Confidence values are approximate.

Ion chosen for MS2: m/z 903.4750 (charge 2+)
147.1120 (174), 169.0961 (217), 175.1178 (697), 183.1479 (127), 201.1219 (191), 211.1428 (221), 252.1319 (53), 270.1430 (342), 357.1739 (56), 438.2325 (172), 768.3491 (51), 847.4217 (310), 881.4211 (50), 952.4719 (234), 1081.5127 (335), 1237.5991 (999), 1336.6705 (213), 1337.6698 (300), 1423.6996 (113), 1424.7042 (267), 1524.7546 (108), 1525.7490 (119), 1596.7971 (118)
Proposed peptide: IPATSVGVEAIEEATYR [0.90]
Molecular formula: C79H128N20O28
Calculated monoisotopic mass: 1804.9207 Da
Precursor error: +8.2 ppm
Matched intensity: 77%
Backbone bonds with an ion: 9 of 16
Precursor neutral mass: 1804.935 Da
Residues whose order the peaks leave open: I1-P2, G7-V8, A10-I11, E12-Y16
Peak labels: 169.0961 int(PA), 175.1178 y1+, 183.1479 a2+, 211.1428 b2+, 252.1319 int(PAT-H2O), 270.1430 int(PAT), 357.1739 int(PATS), 768.3491 y6+, 952.4719 y8+, 1081.5127 y9+, 1237.5991 y11+, 1336.6705 y12+, 1337.6698 y12+ iso1, 1423.6996 y13+, 1524.7546 y14+, 1525.7490 y14+ iso1

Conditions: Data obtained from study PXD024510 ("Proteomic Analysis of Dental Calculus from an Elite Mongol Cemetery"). Recorded for this sample: organism: Homo sapiens; material: dental calculus (archaeological); extract: SP3 protein extraction, trypsin digest. Peptides were produced with trypsin as the protease. Instrument used: Q Exactive.